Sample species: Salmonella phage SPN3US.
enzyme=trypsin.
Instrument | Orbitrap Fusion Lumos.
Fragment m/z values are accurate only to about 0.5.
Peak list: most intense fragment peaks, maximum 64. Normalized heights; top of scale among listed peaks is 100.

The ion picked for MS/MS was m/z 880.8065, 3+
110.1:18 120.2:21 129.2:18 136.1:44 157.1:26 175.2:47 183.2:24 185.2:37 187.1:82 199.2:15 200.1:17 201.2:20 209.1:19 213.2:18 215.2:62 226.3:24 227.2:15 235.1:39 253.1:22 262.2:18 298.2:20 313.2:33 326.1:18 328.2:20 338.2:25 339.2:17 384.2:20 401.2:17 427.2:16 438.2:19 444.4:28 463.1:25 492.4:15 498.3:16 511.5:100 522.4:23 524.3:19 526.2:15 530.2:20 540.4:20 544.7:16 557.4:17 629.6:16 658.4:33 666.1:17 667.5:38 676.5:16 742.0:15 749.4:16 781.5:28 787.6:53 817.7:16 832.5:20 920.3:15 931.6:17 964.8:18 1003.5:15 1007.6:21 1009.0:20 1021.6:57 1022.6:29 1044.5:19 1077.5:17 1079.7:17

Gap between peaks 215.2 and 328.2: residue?
The separation is 113.0, consistent with leucine or isoleucine (L/I) at residue mass 113.1.

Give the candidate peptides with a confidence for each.
TILETLAEHAPLQSDPHELTAVVR (high)

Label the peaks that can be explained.
511.5,y9 2+
187.1,a2
215.2,b2
1021.6,y9
787.6,y7
175.2,y1
667.5,y12-H2O 2+
658.4,y6
1022.6,y9 isotope
444.4,y4
781.5,y14 2+
463.1,y8 2+
540.4,b5-H2O or b10 2+
328.2,b3
110.1,immonium H
1079.7,b10
676.5,y12 2+

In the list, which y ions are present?
y1, y4, y6, y7, y8, y9, y12 and y14.

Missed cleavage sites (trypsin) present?
No missed sites.